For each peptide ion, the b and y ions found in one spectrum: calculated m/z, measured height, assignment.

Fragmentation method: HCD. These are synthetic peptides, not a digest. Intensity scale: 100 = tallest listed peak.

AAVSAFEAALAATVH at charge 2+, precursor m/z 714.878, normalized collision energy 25
143.081	15	b2
156.077	22	y1
242.150	42	b3
255.145	9	y2
329.182	31	b4
356.193	41	y3
400.219	41	b5
427.230	59	y4
498.267	74	y5
515.272	6	y10++
547.287	26	b6
550.790	1	y11++
594.306	5	y12++
611.351	53	y6
643.841	22	y13++
676.330	24	b7
679.359	1	y14++
682.388	62	y7
747.367	20	b8
753.425	71	y8
818.404	25	b9
882.468	70	y9
931.488	18	b10
1002.525	14	b11
1029.536	100	y10
1073.563	5	b12
1100.573	33	y11
1187.605	56	y12
1286.674	3	y13

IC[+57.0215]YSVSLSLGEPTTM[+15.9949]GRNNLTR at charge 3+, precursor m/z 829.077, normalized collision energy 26
175.119	5	y1
274.122	40	b2
437.185	8	b3
524.217	5	b4
623.286	3	b5
638.825	16	y11++
703.346	8	y12++
710.318	3	b6
731.857	41	y13++
788.399	17	y14++
823.402	14	b7
831.915	60	y15++
888.457	29	y16++
931.973	100	y17++
981.507	21	y18++
1025.023	54	y19++
1106.555	92	y20++
1186.570	17	y21++

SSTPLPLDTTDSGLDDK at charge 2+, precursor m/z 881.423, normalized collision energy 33
147.113	4	y1
175.071	2	b2
262.140	13	y2
276.119	3	b3
373.172	5	b4
377.167	7	y3
486.256	4	b5
490.251	3	y4
547.272	8	y5
634.304	25	y6
638.799	58	y12++
695.341	5	y13++
743.867	4	y14++
749.331	11	y7
794.391	3	y15++
850.379	11	y8
951.427	20	y9
1066.453	33	y10
1179.538	13	y11
1276.590	100	y12
1389.674	4	y13
1486.727	9	y14

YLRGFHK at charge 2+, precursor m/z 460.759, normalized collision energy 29
147.113	48	y1
277.155	3	b2
284.172	9	y2
387.706	31	b6++
433.256	8	b3
488.262	4	y4
490.277	3	b4
637.346	37	b5
644.363	7	y5
774.405	100	b6

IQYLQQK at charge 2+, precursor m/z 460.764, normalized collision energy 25
147.113	2	y1
242.150	39	b2
275.171	5	y2
403.230	6	y3
404.222	6	y6++
405.213	8	b3
516.314	12	y4
679.377	100	y5
807.436	19	y6

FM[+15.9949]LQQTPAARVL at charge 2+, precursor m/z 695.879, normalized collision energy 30
132.102	8	y1
231.170	3	y2
295.111	82	b2
387.271	10	y3
408.195	29	b3
458.309	10	y4
529.346	4	y5
536.254	15	b4
548.827	2	y10++
580.798	6	b10++
626.398	100	y6
630.332	6	b11++
727.446	49	y7
765.360	7	b6
855.505	61	y8
983.563	39	y9
1004.487	4	b9
1096.647	64	y10

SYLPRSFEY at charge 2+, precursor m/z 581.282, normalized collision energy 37
182.081	19	y1
251.103	48	b2
364.187	1	b3
701.325	5	y5
704.373	2	b6
798.378	100	y6
851.441	2	b7
911.462	33	y7
980.484	6	b8

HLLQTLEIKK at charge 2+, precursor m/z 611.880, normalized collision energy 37
147.113	22	y1
251.150	100	b2
275.208	29	y2
364.234	16	b3
388.292	17	y3
492.293	13	b4
517.334	8	y4
593.341	13	b5
630.419	6	y5
706.425	11	b6
731.466	10	y6
835.467	33	b7
859.525	8	y7
948.551	6	b8
972.609	38	y8
1085.693	13	y9